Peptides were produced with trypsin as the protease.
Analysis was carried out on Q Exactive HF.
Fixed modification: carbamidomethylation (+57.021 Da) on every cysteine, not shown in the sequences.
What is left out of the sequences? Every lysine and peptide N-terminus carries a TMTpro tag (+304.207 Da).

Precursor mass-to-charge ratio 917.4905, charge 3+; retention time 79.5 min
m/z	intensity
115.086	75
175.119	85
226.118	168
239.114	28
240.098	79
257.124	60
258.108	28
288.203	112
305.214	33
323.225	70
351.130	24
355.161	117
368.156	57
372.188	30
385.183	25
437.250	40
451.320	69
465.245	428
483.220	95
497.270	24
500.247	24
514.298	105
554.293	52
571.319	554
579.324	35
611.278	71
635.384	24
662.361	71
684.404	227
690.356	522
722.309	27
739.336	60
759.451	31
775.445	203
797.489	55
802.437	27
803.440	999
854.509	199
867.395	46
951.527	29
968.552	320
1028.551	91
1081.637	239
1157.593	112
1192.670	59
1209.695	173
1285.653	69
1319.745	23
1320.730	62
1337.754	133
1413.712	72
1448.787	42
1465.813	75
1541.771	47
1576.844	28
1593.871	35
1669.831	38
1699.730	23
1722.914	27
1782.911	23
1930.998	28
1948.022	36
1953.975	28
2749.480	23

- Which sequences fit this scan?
  CPQLPQEQQQQLNGLIGPELR
Confidence: secure

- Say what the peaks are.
  175.119 y1
226.118 internal PQ
240.098 internal QE-H2O
257.124 internal QQ
258.108 internal QE
288.203 y2
305.214 intact tag
355.161 internal PQE
385.183 internal QQQ
437.250 a1
465.245 b1
483.220 internal PQEQ
497.270 y4-NH3
514.298 y4
554.293 y5-NH3
571.319 y5
611.278 internal PQEQQ
662.361 a3
684.404 y6
690.356 b3
739.336 internal PQEQQQ
775.445 a4
797.489 y7
803.440 b4
854.509 y8
951.527 y9-NH3
968.552 y9
1028.551 b6
1081.637 y10
1157.593 b7
1192.670 y11-NH3
1209.695 y11
1285.653 b8
1319.745 y12-H2O
1320.730 y12-NH3
1337.754 y12
1413.712 b9
1448.787 y13-NH3
1465.813 y13
1541.771 b10
1576.844 y14-NH3
1593.871 y14
1669.831 b11
1722.914 y15
1782.911 b12
1930.998 y17-NH3
1948.022 y17
1953.975 b14

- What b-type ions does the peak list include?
  b1, b3, b4, b6, b7, b8, b9, b10, b11, b12 and b14.

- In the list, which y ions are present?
  y1, y2, y4, y5, y6, y7, y8, y9, y10, y11, y12, y13, y14, y15 and y17.

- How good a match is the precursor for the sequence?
  -0.3 ppm, based on a calculated m/z of 917.4908.

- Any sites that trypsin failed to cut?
  No.